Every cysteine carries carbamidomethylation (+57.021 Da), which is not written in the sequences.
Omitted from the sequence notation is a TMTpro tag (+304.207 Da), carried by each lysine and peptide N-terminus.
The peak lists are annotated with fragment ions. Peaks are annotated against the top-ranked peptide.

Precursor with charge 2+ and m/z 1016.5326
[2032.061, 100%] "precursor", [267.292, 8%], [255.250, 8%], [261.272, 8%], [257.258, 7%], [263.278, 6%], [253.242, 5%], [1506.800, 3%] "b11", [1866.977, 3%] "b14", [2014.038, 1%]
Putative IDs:
1) SGPFGQIFRPDNFVF [toss-up, 60%]
Observed mass: 2031.051 Da

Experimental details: The sample comes from Cricetulus griseus. Experimental condition: run type: fraction series; strain: CHO-K1 GS; material: cells; extract: tryptic peptides, high pH reversed-phase fraction; fraction: fraction 4. Proteins were cut into peptides with trypsin. Acquisition was done on timsTOF Pro.